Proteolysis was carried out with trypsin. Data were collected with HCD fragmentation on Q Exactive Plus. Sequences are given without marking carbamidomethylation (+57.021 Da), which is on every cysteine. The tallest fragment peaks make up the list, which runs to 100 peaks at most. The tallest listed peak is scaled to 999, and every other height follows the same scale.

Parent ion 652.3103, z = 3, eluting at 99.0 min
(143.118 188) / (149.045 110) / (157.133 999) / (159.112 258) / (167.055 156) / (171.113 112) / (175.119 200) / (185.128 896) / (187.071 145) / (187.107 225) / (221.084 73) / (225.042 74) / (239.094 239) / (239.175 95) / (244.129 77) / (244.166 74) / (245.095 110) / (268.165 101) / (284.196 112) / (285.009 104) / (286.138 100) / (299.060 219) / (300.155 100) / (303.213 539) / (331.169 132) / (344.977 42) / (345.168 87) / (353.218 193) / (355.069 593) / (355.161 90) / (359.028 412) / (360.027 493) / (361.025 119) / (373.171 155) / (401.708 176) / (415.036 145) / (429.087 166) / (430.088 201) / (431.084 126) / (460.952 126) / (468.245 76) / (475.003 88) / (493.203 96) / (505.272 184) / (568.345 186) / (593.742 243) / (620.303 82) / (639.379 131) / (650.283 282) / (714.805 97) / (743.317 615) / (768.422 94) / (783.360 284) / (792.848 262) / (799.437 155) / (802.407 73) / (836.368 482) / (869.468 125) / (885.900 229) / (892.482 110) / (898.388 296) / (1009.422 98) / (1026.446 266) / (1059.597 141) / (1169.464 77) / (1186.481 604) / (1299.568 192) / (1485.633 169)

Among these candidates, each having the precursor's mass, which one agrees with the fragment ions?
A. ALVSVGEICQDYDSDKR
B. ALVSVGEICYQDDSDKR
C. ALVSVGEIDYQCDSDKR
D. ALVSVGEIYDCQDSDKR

Chosen: A (ALVSVGEICQDYDSDKR). For the b and y ions, the match counts are 19 for A, 17 for B, 16 for C and 16 for D.

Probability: 0.99
Matched peaks:
157.133	a2
159.112	int(VS-CO)
175.119	y1
185.128	b2
187.071	int(GE)
187.107	int(VS)
244.129	int(DK)
284.196	b3
286.138	int(VGE)
300.155	int(GEI)
303.213	y2
353.218	b4-H2O
373.171	int(SVGE)
505.272	y4
593.742	y9^2
620.303	y5
650.283	y10^2
714.805	y11^2
743.317	y12^2
783.360	y6
792.848	y13^2
836.368	y14^2
885.900	y15^2
898.388	y7
1009.422	y8-NH3
1026.446	y8
1186.481	y9
1299.568	y10
1485.633	y12